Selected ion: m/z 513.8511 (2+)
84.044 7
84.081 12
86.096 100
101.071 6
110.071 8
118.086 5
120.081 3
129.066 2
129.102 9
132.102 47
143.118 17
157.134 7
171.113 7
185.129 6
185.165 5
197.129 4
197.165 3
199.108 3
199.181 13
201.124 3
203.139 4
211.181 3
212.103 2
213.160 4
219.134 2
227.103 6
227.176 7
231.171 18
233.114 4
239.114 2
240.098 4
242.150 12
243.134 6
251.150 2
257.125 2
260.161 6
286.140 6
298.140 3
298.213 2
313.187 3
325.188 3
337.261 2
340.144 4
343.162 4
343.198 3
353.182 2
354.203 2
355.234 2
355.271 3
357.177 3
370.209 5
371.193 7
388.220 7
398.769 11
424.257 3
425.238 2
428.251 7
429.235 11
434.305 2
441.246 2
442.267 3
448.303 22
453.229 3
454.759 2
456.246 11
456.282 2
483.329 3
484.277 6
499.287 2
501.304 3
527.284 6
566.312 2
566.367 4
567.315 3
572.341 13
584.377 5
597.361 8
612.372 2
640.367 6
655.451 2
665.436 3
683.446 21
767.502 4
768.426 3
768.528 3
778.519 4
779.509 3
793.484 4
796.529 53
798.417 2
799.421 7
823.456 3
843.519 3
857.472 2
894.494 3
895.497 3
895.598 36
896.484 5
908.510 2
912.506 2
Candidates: {"KLLQTVLVL": "firm, 99%"}
Bond coverage: 6 of 8 | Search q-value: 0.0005 | Organism: Homo sapiens
Identified fragments:
immonium L/I 86.096
b7 796.529
y1 132.102
b8 895.598
b8^2+ 448.303
b6 683.446
y2 231.171
immonium K-NH3 84.081
LQ internal 242.150
b7^2+ 398.769
immonium Q-NH3 84.044
immonium Q 101.071
b5 584.377
b5-H2O 566.367
b7-H2O 778.519
y2-H2O 213.160
y7-H2O 767.502
b7-NH3 779.509
b3 355.271
b6-H2O 665.436
LQT-H2O internal 325.188
TV internal 201.124
b4 483.329
LQT internal 343.198
LQTV internal 442.267
a6 655.451
LLQT internal 456.282
b3-H2O 337.261
LLQ internal 355.234
Likely interfering peptide: IIAEGIPEAL (2+, m/z 513.30): y2 203.139, b2 227.176, b3 298.213, y4 429.235, b5 484.277, b6 597.361, y8 799.421, b8 823.456, b9 894.494, y9 912.506

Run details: Species of origin: Homo sapiens. Sample conditions: run type: fraction series; strain: SK-N-MC expressing HLA-A*02:01; material: cells; health: Ewing sarcoma; treatment: interferon gamma; dose: 100 IU/mL; time: 24 h; extract: HLA class I peptides (bb7.2 immunoprecipitation); fraction: 3. Digestion protocol: none (no protease). Spectra from Orbitrap Fusion, fragmentation method HCD.